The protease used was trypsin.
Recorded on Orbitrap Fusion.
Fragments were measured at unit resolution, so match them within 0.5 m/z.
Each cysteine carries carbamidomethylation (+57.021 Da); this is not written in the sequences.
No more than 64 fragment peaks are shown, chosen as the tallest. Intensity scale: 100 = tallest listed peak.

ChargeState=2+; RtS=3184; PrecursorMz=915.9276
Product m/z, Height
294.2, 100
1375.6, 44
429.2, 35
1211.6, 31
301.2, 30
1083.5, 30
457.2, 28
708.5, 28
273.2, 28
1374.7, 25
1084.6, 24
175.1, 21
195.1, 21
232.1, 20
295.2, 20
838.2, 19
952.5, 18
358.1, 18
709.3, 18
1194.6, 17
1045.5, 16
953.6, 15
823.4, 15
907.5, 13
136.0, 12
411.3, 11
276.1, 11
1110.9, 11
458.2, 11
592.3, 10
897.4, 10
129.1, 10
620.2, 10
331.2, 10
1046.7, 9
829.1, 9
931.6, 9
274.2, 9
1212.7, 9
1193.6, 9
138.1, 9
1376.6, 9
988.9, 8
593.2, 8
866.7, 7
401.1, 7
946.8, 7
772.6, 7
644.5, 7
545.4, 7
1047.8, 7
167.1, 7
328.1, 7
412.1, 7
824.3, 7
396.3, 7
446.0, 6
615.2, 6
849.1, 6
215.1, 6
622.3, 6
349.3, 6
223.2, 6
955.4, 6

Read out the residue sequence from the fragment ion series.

Precursor m/z 915.9276 at 2+ works out to 1829.841 Da neutral mass.

Series: y; read from: C-terminus; start: water plus a proton (19.018):
y1 175.1: +156.1 = R
y2 232.1: +57.0 = G
y3 331.2: +99.1 = V
y? 708.5: +377.3 = a gap (residues unknown)
y? 823.4: +114.9 = D
y? 952.5: +129.1 = E
y? 1083.5: +131.0 = M
y? 1211.6: +128.1 = K/Q
y? 1374.7: +163.1 = Y
MH+ minus the last y ion: 456.1 = a gap (residues unknown)

The b series is read from the N-terminus and starts from a proton (1.007):
b? 294.2: +293.2 = a gap consistent with H + R
b? 457.2: +163.0 = Y
b? 620.2: +163.0 = Y

Combined: {293.2}YY(K/Q)MED{377.3}VGR. These steps give only the mass of each gap.

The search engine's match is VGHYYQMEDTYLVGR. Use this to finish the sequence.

Gap 293.2 -> VGH (293.149)
Gap 377.3 -> TYL (377.195)
Calculated mass 1829.841 Da; observed 1829.841 Da.

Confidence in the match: very strong
Assigned peaks: 294.2 (b3), 429.2 (a4), 1211.6 (y10), 1083.5 (y9), 457.2 (b4), 708.5 (y6), 1374.7 (y11), 1084.6 (y9 13C), 175.1 (y1), 232.1 (y2), 838.2 (y13^2), 952.5 (y8), 1194.6 (y10-NH3), 823.4 (y7), 136.0 (imm(Y)), 276.1 (b3-H2O), 458.2 (b4 13C), 592.3 (a5), 129.1 (a2), 620.2 (b5), 331.2 (y3), 829.1 (y13-H2O^2 or b14^2), 1212.7 (y10 13C), 1193.6 (y10-H2O), 824.3 (y7 13C), 215.1 (y2-NH3)